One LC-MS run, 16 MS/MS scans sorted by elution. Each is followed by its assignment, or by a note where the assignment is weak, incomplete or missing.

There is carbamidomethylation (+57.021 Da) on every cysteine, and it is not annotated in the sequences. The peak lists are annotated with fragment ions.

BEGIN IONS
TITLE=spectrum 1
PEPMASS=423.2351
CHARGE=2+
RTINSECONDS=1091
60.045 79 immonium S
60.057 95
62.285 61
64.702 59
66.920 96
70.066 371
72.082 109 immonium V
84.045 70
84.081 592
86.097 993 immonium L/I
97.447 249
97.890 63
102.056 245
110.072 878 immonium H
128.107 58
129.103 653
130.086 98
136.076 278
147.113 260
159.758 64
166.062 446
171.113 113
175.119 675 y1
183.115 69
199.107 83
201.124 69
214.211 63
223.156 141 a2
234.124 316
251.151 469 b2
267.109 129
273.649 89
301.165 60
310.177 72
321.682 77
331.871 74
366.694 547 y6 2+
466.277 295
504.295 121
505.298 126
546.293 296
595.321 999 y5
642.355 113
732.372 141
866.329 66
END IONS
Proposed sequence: LHSVSFR
ID confidence: less likely, 25%

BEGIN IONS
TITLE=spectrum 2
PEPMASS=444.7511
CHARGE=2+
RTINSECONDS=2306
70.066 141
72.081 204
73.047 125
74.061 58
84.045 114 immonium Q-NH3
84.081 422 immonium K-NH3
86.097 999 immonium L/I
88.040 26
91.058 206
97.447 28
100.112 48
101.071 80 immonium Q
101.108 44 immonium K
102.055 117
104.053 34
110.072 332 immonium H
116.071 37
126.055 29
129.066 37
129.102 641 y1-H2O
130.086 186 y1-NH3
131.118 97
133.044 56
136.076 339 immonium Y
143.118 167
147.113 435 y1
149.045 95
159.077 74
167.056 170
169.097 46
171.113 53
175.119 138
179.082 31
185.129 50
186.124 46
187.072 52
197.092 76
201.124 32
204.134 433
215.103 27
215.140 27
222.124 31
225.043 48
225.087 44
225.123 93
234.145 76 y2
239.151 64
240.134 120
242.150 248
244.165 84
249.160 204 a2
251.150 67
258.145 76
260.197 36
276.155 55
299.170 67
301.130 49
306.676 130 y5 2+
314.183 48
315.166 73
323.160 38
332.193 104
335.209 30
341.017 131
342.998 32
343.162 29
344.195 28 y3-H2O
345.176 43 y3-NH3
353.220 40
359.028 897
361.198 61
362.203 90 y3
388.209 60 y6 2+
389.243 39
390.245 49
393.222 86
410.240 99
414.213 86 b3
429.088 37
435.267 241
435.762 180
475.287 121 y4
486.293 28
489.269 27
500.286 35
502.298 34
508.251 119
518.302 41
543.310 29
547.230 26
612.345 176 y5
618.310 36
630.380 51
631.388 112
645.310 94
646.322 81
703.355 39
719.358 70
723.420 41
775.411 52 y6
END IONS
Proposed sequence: IYHLQSK
ID confidence: highly likely, 95%
Backbone bonds with an ion: 6 of 6

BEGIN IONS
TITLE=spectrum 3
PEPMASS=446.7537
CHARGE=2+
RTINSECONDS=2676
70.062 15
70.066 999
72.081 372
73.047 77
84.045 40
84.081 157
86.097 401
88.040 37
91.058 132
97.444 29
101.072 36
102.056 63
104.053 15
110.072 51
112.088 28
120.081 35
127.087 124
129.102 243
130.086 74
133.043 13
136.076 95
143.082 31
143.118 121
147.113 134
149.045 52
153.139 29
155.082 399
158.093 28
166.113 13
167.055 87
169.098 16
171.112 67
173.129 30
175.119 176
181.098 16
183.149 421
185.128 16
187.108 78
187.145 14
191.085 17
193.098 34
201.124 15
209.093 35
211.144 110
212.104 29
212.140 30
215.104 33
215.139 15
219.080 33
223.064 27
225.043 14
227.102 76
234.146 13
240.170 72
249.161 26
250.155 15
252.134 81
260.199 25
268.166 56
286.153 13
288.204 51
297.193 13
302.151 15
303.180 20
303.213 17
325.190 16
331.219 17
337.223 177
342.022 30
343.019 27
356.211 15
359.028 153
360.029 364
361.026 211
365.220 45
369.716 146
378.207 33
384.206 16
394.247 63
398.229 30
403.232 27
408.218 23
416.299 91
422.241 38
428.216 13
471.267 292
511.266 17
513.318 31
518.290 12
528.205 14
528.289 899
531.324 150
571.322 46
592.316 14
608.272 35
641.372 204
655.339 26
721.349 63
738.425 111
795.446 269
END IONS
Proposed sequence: none found

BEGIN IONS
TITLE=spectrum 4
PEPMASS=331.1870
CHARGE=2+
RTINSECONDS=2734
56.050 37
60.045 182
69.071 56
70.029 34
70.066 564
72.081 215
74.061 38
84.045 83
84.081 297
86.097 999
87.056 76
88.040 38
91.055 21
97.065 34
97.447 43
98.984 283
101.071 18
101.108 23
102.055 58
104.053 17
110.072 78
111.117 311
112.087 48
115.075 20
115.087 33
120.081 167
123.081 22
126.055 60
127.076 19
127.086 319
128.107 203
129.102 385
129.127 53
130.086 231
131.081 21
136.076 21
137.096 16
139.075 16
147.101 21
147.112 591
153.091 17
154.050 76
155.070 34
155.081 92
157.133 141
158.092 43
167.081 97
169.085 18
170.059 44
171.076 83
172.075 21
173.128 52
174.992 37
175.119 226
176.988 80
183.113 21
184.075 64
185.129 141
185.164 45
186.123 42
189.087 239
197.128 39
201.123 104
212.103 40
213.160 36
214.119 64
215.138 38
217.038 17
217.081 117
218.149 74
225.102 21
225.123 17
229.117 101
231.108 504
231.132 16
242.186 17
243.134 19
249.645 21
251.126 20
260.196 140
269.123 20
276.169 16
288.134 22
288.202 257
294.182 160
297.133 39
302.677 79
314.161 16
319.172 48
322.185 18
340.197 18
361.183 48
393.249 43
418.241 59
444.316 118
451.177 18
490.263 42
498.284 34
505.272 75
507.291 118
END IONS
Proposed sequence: no reliable match

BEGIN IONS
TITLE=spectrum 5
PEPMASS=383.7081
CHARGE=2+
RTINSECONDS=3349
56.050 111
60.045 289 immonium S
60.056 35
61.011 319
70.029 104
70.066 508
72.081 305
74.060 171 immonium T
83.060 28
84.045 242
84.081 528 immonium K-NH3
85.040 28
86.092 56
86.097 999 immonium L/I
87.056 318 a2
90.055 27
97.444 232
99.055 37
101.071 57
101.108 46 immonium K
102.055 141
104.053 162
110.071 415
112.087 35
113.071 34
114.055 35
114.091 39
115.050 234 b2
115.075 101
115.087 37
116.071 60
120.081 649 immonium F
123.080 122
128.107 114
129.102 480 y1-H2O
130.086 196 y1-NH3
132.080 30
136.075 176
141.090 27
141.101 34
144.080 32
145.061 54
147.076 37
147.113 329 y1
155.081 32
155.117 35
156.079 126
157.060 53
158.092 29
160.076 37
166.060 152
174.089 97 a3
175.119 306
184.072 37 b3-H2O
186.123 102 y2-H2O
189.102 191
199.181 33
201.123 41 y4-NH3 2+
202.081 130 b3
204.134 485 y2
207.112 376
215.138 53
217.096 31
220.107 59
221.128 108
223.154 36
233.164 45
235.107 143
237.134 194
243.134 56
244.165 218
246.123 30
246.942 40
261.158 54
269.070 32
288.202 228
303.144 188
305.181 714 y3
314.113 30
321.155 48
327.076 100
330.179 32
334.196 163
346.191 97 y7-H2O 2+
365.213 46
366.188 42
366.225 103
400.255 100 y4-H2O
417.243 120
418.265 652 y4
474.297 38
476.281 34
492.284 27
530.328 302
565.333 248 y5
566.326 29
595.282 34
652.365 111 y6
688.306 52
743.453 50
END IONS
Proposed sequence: GGSFLTGK
ID confidence: highly likely, 95%
Backbone bonds with an ion: 6 of 7

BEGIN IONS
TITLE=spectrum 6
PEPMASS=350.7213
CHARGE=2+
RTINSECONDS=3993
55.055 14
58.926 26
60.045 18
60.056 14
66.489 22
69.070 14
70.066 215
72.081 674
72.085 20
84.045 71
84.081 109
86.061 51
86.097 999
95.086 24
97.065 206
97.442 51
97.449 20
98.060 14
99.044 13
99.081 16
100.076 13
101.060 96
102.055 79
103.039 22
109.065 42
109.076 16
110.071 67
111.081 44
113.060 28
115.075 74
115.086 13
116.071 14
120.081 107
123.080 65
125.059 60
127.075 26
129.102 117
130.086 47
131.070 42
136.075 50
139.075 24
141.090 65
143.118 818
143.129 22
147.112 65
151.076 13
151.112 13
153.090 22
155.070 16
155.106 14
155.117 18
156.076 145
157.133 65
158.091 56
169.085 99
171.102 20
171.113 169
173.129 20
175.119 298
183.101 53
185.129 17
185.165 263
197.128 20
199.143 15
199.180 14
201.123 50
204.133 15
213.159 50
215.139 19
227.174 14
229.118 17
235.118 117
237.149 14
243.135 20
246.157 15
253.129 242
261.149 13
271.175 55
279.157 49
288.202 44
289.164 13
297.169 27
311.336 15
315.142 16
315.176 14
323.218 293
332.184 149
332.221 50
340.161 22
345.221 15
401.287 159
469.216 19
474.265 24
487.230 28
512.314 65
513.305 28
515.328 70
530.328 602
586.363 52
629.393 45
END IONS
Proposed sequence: no peptide assigned

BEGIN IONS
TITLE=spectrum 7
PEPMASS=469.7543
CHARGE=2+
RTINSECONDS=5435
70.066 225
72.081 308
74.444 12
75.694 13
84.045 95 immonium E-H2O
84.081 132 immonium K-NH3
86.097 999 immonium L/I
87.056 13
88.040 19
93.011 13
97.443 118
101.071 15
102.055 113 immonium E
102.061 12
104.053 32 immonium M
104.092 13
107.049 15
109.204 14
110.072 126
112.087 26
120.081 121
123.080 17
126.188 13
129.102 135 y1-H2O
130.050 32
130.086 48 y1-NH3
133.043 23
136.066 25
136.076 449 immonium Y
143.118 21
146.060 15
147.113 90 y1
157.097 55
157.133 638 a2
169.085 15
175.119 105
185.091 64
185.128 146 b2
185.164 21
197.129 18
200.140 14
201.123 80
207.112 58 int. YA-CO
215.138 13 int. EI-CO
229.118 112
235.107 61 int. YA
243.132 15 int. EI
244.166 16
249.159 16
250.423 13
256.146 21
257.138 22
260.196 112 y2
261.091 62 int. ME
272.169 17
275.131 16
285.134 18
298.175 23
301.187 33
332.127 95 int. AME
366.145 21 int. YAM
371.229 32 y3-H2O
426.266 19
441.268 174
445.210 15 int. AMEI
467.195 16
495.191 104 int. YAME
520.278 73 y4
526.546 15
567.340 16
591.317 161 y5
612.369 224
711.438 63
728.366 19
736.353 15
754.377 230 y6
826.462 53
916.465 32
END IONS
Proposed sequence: ALYAMEIK
ID confidence: more likely than not, 75%

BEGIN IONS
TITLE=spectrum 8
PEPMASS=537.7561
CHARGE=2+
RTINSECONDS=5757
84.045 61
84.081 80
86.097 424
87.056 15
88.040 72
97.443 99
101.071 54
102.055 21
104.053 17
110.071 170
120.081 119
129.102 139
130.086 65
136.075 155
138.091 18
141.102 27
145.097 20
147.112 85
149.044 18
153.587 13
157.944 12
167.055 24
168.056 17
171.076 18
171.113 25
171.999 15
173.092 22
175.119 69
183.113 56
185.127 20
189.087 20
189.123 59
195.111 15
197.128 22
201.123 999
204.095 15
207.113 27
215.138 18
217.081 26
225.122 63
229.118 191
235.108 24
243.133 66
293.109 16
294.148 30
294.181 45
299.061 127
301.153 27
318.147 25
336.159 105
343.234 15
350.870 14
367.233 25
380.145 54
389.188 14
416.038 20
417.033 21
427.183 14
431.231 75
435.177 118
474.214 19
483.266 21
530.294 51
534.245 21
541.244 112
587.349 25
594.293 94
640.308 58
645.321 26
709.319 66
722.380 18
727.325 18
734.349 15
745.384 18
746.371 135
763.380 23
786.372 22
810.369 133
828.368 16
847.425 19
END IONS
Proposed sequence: no confident match

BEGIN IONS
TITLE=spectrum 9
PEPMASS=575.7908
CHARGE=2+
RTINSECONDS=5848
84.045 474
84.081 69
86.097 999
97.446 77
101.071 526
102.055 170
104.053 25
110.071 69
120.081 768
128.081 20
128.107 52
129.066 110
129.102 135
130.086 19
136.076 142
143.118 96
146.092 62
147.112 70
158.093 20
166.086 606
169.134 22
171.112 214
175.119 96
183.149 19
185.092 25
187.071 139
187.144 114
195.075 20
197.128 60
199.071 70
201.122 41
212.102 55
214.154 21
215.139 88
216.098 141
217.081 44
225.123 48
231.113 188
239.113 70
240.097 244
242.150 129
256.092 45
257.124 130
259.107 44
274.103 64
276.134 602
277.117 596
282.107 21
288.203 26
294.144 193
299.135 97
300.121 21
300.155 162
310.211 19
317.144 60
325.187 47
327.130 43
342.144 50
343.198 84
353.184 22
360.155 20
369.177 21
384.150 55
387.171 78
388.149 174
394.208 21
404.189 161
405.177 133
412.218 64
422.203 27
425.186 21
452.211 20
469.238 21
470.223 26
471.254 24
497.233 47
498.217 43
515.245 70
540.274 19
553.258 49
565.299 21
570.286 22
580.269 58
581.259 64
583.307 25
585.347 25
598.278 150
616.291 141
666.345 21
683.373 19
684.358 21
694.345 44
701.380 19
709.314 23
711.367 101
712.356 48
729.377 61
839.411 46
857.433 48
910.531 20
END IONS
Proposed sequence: no reliable match

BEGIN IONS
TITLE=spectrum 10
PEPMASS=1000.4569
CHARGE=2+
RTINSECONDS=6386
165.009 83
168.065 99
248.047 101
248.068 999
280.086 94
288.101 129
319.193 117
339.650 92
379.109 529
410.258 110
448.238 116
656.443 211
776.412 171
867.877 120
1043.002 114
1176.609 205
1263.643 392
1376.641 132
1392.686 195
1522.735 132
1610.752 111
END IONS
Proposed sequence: unidentified

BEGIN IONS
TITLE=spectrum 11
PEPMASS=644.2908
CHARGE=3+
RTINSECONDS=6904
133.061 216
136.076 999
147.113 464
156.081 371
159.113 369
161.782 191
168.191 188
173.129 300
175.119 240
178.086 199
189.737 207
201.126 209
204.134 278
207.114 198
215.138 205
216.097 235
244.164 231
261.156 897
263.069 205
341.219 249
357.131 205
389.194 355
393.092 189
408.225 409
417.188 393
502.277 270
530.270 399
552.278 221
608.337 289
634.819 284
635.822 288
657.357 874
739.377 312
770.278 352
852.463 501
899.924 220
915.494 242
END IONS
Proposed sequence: unknown

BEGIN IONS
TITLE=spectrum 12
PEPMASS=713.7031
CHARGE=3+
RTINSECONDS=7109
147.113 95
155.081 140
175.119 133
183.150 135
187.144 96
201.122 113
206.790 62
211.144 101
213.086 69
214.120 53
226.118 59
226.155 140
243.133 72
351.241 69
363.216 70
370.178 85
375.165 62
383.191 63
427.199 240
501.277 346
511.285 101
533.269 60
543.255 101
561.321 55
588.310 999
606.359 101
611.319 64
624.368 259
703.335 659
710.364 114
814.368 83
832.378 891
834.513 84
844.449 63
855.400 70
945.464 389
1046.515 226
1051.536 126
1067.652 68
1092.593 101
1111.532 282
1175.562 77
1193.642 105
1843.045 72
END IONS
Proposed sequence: no confident match

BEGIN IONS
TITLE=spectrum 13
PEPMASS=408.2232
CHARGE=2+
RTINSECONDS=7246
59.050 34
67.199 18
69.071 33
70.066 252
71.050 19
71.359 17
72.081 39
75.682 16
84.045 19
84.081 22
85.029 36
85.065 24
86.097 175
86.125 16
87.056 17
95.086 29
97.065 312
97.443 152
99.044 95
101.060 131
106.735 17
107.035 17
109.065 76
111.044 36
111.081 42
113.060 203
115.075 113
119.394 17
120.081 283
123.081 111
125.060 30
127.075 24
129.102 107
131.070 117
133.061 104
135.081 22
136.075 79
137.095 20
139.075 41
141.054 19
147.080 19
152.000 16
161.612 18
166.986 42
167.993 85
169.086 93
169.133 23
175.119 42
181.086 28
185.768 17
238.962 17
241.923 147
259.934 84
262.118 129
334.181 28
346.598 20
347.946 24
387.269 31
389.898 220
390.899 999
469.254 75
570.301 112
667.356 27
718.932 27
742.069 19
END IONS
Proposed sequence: none found

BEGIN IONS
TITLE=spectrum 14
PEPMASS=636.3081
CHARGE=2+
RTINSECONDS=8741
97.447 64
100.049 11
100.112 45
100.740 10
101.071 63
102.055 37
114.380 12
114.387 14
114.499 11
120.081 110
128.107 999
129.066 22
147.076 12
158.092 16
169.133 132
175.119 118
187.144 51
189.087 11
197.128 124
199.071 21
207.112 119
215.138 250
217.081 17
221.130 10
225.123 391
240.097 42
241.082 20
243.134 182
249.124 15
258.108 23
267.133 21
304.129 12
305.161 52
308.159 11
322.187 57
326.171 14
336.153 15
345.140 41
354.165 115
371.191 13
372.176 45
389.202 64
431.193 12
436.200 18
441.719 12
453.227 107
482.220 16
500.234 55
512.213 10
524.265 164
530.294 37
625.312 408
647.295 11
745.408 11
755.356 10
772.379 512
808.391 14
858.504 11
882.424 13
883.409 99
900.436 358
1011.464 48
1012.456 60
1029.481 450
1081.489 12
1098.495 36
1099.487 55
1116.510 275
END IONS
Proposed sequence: no peptide assigned

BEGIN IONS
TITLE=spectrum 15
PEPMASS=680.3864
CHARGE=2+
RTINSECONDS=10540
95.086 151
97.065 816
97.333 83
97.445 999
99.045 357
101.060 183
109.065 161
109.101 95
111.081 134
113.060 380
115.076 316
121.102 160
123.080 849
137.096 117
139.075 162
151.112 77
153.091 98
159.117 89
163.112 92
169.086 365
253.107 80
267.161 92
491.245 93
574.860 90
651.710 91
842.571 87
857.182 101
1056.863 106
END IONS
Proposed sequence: none found

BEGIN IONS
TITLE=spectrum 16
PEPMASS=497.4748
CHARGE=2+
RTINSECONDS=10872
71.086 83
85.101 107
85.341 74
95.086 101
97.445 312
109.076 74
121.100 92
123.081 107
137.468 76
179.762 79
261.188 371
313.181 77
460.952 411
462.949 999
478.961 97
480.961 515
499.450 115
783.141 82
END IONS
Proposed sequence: unknown

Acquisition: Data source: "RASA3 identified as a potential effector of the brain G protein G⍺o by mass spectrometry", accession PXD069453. Organism of origin: Mus musculus. Recorded for this sample: material: whole brain lysate immunoprecipitate; treatment: control IgG IP; extract: gel plug in-gel tryptic digest. Peptides were produced with trypsin as the protease. Precursors were fragmented using HCD; instrument: Q Exactive Plus.